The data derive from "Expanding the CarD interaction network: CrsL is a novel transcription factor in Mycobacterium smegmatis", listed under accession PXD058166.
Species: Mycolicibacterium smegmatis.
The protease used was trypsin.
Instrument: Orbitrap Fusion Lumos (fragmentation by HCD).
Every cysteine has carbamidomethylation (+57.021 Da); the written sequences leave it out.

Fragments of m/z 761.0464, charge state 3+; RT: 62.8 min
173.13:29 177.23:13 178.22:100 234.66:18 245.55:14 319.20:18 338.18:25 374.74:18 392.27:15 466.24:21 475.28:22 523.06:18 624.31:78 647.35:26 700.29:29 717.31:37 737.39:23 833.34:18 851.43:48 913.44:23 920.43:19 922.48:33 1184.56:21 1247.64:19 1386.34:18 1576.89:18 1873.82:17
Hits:
#1 SLGNSSGNPVLADFANLSAQYR: 90%
Molecular formula: C98H153N29O34
Theoretical neutral mass: 2280.1135 Da
Cleavages seen: 9 of 21
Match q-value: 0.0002
Protein's organism: Mycolicibacterium smegmatis
Stretches of unproven order: S1-N8, P9-V10, L11-A12, D13-F14, S18-A19, Y21-R22
What each peak is:
338.18	y_2
466.24	y_3
624.31	y_5
737.39	y_6
851.43	y_7
922.48	y_8
1184.56	y_10
717.31	b_8
913.44	b_10
700.29	b_8-NH3
173.13	a_2